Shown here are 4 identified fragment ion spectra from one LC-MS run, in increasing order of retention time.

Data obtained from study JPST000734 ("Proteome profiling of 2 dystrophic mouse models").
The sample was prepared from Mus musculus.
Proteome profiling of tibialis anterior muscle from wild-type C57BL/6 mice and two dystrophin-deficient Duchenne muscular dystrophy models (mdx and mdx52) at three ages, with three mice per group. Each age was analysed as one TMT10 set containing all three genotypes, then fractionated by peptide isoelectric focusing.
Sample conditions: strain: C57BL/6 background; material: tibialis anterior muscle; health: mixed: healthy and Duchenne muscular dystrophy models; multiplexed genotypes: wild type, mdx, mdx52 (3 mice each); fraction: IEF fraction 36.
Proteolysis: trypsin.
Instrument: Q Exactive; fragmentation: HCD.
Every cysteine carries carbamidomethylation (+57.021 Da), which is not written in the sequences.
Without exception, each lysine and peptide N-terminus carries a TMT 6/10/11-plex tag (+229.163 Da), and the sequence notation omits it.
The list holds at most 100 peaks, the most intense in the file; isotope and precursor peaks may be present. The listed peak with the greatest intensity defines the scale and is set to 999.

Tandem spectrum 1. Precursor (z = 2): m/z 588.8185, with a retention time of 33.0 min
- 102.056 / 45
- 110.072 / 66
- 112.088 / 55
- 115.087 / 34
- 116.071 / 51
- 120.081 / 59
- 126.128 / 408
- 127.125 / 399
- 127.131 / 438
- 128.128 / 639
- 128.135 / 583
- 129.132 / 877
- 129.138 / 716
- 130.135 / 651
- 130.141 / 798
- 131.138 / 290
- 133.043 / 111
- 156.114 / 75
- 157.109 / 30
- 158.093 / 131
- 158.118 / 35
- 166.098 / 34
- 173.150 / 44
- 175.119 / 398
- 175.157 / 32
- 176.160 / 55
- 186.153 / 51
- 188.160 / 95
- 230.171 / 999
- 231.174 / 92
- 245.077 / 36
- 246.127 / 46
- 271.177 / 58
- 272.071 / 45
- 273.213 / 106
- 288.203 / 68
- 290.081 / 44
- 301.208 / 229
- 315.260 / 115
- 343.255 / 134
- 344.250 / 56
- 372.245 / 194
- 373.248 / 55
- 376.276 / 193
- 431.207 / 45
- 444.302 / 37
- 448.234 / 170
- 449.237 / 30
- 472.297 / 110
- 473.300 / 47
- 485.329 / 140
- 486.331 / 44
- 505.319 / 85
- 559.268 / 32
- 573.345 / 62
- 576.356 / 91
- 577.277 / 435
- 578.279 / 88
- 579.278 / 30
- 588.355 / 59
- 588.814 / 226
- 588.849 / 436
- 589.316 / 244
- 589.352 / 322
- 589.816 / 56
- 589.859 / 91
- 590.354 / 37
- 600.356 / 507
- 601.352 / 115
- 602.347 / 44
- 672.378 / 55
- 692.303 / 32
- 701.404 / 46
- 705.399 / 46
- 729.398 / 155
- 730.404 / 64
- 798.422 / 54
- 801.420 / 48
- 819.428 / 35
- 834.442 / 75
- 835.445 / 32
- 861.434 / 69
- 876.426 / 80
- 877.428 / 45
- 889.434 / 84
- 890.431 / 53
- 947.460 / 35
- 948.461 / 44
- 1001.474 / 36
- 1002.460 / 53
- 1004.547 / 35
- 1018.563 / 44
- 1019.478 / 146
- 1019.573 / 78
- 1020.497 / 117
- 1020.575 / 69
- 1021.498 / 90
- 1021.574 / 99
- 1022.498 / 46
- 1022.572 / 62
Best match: AALDECLR
Match confidence: 99%
Annotation: cleaved tag = 230.171, tag reporter = 129.132, tag reporter = 130.141, tag reporter = 129.138, tag reporter = 130.135, tag reporter = 128.128, tag reporter = 128.135, b4 = 600.356, tag reporter = 127.131, y4 = 577.277, tag reporter = 126.128, tag reporter = 127.125, y1 = 175.119, tag reporter = 131.138, parent²⁺ 13C = 589.316, b1 = 301.208, parent²⁺ = 588.814, b2 = 372.245, y3 = 448.234, b5 = 729.398, b3 = 485.329, y1-NH3 = 158.093, imm. C(cam) = 133.043, a1 = 273.213, cleaved tag 13C = 231.174, y4 13C = 578.279, b6 = 889.434, y7 = 876.426, a6 = 861.434, y2 = 288.203, b5 13C = 730.404, y2-NH3 = 271.177, a2 = 344.250, parent²⁺ 13C2 = 589.816, imm. R-NH3 = 112.088, b2 13C = 373.248, b6 13C = 890.431, a5 = 701.404, y7 13C = 877.428, imm. E = 102.056, y3-NH3 = 431.207, b3 13C = 486.331, y5 = 692.303, y4-H2O = 559.268, y3 13C = 449.237, y4 13C2 = 579.278, y1-H2O = 157.109

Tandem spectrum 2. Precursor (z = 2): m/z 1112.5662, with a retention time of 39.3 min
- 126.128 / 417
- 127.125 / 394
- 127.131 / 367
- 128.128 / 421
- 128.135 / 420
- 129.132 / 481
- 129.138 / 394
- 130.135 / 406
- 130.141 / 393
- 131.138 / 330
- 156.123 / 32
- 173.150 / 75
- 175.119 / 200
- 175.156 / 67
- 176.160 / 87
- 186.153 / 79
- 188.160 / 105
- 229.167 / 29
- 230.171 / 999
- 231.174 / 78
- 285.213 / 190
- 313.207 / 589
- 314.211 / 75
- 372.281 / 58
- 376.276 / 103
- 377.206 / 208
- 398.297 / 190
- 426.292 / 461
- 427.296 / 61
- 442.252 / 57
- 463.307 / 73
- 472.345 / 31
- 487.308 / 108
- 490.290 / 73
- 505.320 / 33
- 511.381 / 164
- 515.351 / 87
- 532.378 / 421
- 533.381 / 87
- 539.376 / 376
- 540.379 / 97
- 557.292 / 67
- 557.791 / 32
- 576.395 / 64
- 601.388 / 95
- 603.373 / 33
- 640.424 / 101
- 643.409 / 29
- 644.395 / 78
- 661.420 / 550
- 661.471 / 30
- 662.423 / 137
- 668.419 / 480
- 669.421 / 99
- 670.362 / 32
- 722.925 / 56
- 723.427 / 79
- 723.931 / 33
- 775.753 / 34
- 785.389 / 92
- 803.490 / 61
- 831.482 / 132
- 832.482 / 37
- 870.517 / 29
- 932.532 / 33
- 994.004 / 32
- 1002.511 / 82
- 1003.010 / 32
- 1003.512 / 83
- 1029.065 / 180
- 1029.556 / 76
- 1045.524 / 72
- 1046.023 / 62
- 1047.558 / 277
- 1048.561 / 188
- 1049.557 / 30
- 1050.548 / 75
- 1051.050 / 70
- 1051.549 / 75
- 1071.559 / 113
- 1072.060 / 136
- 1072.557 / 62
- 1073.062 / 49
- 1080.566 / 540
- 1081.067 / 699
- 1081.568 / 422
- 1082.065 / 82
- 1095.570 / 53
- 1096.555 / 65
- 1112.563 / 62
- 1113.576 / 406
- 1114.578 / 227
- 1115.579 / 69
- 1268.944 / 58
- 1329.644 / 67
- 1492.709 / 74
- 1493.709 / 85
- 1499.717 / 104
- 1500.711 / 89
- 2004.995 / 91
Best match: M(ox)LLEYTDSSYDEKR
Match confidence: 99%
Annotation: cleaved tag = 230.171, parent-CH4SO²⁺ 13C = 1081.067, y3 = 661.420, parent-CH4SO²⁺ = 1080.566, tag reporter = 129.132, b4-CH4SO = 668.419, b2-CH4SO = 426.292, parent-CH4SO²⁺ 13C2 = 1081.568, tag reporter = 128.128, y2 = 532.378, tag reporter = 128.135, tag reporter = 126.128, tag reporter = 130.135, tag reporter = 127.125, tag reporter = 129.138, tag reporter = 130.141, b3-CH4SO = 539.376, tag reporter = 127.131, tag reporter = 131.138, b7-CH4SO = 1047.558, b1 = 377.206, y1 = 175.119, b7-CH4SO 13C = 1048.561, y3 13C = 662.423, b5-CH4SO = 831.482, b11-CH4SO = 1499.717, b4-CH4SO 13C = 669.421, b3-CH4SO 13C = 540.379, b11-CH4SO 13C = 1500.711, y2 13C = 533.381, y2-NH3 = 515.351, y10 13C = 1493.709, parent-CH4SO²⁺ 13C3 = 1082.065, cleaved tag 13C = 231.174, y3-NH3 = 644.395, y10 = 1492.709, b2 = 490.290, y9 = 1329.644, y7²⁺ = 557.292, y7-NH3 = 1096.555, parent²⁺ = 1112.563, b2-CH4SO 13C = 427.296, y7-H2O = 1095.570, b5-CH4SO 13C = 832.482, b3 = 603.373, b6-CH4SO = 932.532, y7²⁺ 13C = 557.791, b7-CH4SO 13C2 = 1049.557, y3-H2O = 643.409

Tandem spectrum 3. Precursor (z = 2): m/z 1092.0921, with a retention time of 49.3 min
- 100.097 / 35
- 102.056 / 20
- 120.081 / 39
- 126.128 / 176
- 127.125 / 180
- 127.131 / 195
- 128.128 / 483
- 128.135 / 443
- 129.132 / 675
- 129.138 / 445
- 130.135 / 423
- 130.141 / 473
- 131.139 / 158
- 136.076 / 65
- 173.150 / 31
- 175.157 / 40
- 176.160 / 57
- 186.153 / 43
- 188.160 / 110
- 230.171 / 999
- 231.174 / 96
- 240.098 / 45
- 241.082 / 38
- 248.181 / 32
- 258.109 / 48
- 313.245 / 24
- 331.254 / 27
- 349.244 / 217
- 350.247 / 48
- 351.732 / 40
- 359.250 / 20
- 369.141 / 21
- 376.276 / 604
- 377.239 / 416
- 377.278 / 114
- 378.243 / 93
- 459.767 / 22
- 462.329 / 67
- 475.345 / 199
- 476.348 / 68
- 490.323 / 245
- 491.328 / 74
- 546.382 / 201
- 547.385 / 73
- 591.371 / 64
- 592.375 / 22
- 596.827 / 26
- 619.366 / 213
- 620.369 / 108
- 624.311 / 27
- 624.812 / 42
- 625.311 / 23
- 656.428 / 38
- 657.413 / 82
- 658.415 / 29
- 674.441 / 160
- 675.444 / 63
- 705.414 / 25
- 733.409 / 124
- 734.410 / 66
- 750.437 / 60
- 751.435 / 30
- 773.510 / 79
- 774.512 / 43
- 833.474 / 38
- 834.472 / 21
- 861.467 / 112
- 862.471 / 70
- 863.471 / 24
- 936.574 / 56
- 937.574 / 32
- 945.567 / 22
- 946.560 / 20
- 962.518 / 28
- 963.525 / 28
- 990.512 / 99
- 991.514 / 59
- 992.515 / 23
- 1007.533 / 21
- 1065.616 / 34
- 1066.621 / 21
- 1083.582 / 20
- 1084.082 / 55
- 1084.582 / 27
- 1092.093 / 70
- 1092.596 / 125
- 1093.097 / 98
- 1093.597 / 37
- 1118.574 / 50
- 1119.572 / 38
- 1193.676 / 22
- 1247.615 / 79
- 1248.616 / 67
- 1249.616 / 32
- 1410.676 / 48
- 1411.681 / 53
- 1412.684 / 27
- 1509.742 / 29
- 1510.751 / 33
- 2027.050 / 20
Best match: FLENQEQEYVQAVK
Match confidence: 99%
Annotation: cleaved tag = 230.171, tag reporter = 129.132, y1 = 376.276, tag reporter = 128.128, tag reporter = 130.141, tag reporter = 129.138, tag reporter = 128.135, tag reporter = 130.135, b1 = 377.239, b2 = 490.323, a1 = 349.244, b3 = 619.366, y3 = 546.382, y2 = 475.345, tag reporter = 127.131, tag reporter = 127.125, tag reporter = 126.128, y4 = 674.441, tag reporter = 131.139, parent²⁺ 13C = 1092.596, b4 = 733.409, y1 13C = 377.278, b5 = 861.467, b3 13C = 620.369, b6 = 990.512, parent²⁺ 13C2 = 1093.097, cleaved tag 13C = 231.174, b1 13C = 378.243, y4-NH3 = 657.413, y5 = 773.510, b8 = 1247.615, b2 13C = 491.328, y3 13C = 547.385, parent²⁺ = 1092.093, b5 13C = 862.471, y2 13C = 476.348, a2 = 462.329, b8 13C = 1248.616, b4 13C = 734.410, imm. Y = 136.076, a3 = 591.371, y4 13C = 675.444, b6 13C = 991.514, y6 = 936.574, b9 13C = 1411.681, b7 = 1118.574, b9 = 1410.676, internal-QE = 258.109, a1 13C = 350.247, internal-QE-H2O = 240.098, y5 13C = 774.512, imm. F = 120.081, b7 13C = 1119.572, y4-H2O = 656.428, a5 = 833.474, parent²⁺ 13C3 = 1093.597, y7 = 1065.616, b10 13C = 1510.751, y6 13C = 937.574, b8 13C2 = 1249.616, b10 = 1509.742, y4-NH3 13C = 658.415, a6 = 962.518, a6 13C = 963.525, b9 13C2 = 1412.684, a4 = 705.414, b5 13C2 = 863.471, b6 13C2 = 992.515, y8 = 1193.676, a3 13C = 592.375, y7 13C = 1066.621, a5 13C = 834.472, imm. E = 102.056, parent-NH3²⁺ = 1083.582, y1-NH3 = 359.250

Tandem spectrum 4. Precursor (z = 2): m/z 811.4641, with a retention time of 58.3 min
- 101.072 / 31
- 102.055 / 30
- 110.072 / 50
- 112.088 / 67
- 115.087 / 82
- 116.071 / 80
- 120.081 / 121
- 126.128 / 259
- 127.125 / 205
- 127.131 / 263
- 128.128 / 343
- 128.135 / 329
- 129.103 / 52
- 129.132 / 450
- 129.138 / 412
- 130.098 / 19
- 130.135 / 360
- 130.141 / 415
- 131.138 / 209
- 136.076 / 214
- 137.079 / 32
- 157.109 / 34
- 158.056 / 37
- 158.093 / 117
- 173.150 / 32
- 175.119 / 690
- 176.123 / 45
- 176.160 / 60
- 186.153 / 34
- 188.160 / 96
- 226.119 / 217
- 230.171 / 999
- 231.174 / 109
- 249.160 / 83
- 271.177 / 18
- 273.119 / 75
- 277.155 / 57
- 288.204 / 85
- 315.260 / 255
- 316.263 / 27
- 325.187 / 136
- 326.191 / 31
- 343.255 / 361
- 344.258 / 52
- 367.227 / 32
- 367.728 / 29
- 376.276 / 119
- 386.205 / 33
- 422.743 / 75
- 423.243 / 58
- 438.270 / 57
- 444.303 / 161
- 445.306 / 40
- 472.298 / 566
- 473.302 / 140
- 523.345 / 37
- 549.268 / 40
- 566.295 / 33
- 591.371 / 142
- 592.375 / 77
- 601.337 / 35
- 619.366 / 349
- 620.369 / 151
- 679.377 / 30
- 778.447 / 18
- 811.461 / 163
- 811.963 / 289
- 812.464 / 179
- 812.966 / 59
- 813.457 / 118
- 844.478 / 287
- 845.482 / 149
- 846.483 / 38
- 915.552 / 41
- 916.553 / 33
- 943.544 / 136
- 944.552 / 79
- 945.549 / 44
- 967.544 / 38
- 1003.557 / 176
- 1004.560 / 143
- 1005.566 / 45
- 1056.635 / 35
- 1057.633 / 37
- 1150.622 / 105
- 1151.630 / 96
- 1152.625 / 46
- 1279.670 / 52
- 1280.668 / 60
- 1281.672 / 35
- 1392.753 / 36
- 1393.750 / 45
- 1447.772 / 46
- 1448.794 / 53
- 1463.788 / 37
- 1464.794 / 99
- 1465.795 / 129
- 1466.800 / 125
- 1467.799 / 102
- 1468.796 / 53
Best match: LEFPQVLYLDR
Match confidence: 99%
Annotation: cleaved tag = 230.171, y1 = 175.119, b2 = 472.298, tag reporter = 129.132, tag reporter = 130.141, tag reporter = 129.138, b1 = 343.255, tag reporter = 130.135, b3 = 619.366, tag reporter = 128.128, tag reporter = 128.135, parent²⁺ 13C = 811.963, b5 = 844.478, tag reporter = 127.131, tag reporter = 126.128, a1 = 315.260, internal-PQ = 226.119, imm. Y = 136.076, tag reporter = 131.138, tag reporter = 127.125, parent²⁺ 13C2 = 812.464, y8 = 1003.557, parent²⁺ = 811.461, a2 = 444.303, b3 13C = 620.369, b5 13C = 845.482, y8 13C = 1004.560, a3 = 591.371, b2 13C = 473.302, b6 = 943.544, internal-PQV = 325.187, imm. F = 120.081, y1-NH3 = 158.093, cleaved tag 13C = 231.174, y9 = 1150.622, y9 13C = 1151.630, internal-LY-CO = 249.160, b6 13C = 944.552, a3 13C = 592.375, y2-NH3 = 273.119, imm. R-NH3 = 112.088, y10 13C = 1280.668, parent²⁺ 13C3 = 812.966, internal-LY = 277.155, internal-PQVL = 438.270, y10 = 1279.670, b1 13C = 344.258, y9 13C2 = 1152.625, y1 13C = 176.123, y8 13C2 = 1005.566, b6 13C2 = 945.549, a6 = 915.552, a2 13C = 445.306, y4-NH3 = 549.268, b5 13C2 = 846.483, b7 13C = 1057.633, y10 13C2 = 1281.672, internal-PQVLY = 601.337, b7 = 1056.635, y1-H2O = 157.109, a6 13C = 916.553, y3-NH3 = 386.205, y4 = 566.295, imm. Y 13C = 137.079, internal-PQV 13C = 326.191, imm. Q = 101.072, y5 = 679.377, imm. E = 102.055, a1 13C = 316.263, y6 = 778.447